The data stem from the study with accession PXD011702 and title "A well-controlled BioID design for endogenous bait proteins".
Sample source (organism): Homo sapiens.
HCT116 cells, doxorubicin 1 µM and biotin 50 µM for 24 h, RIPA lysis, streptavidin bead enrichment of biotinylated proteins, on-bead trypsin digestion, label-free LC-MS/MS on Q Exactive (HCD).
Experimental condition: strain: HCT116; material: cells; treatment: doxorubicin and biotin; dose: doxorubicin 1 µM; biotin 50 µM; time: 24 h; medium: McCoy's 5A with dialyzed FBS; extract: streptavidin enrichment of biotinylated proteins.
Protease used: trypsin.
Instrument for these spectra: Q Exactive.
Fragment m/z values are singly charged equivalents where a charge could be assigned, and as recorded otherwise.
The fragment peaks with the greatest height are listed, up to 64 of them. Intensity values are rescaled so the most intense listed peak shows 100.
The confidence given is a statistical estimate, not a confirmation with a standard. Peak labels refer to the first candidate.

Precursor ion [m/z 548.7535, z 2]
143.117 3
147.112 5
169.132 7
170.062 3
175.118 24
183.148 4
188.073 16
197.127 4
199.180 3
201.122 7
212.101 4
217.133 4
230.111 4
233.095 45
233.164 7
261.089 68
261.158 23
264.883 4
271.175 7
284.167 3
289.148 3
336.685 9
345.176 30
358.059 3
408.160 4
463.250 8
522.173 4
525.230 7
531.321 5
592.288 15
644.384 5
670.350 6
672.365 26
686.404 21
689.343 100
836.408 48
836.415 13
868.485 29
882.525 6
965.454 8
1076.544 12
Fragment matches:
ion	m/z
y1 +K	147.112
y4 +SQT	463.250
y5 +E	592.288
y6 +P	689.343
y6²⁺	345.176
y7 +F	836.415
y8 +E	965.454
b2 +ME	261.089
b3 +F	408.160
a2	233.095
int(QT-H2O)	212.101
int(QT)	230.111
Putative peptide: MEFPESQTK, 99%
Elemental formula: C47H73N11O17S | Calculated monoisotopic mass: 1095.4907 Da | Mass error: +1.6 ppm | Explained intensity: 50% | Bond coverage: 6 of 8 | Protein's organism: Homo sapiens | Stretches of unproven order: S6-T8